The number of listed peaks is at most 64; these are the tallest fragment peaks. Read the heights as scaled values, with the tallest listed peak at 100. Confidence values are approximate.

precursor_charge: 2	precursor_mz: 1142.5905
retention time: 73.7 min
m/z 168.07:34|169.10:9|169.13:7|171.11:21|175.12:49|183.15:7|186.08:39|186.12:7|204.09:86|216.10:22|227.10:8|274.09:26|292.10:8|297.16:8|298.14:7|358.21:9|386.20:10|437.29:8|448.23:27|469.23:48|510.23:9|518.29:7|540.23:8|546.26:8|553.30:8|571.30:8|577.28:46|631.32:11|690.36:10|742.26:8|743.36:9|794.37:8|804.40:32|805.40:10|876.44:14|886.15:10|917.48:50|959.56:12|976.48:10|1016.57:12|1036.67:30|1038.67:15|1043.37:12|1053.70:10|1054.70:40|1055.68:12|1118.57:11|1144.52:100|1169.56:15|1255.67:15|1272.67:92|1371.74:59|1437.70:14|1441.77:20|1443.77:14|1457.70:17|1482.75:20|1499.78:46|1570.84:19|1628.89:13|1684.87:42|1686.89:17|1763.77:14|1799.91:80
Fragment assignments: 171.11 is b2; 175.12 is y1; 216.10 is SQ internal; 386.20 is b4; 448.23 is y3; 577.28 is y4; 690.36 is y5; 804.40 is y6; 917.48 is y7; 1016.57 is y8; 1272.67 is y10; 1371.74 is y11; 1570.84 is y13; 1684.87 is y15; 1799.91 is y16
ID: VASQVDGGAQVQQVLNIEC(+57.02)LR
Estimated confidence: 99%
Could also be: none close
Mods: carbamidomethylation on C19
Elemental formula: C95H162N30O33S
Cleavages seen: 14 of 20
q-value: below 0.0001
Observed mass: 2283.166 Da

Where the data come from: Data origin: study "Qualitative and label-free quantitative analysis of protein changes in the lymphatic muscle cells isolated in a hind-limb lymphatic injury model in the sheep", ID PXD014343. This sample is of Ovis aries origin. Sample conditions: material: primary lymphatic muscle cells (cultured); medium: DMEM high glucose with 10% fetal bovine serum; pooling: cells pooled from three sheep by leg of origin. The proteins had been digested by trypsin. Measurements were performed with Q Exactive as the instrument.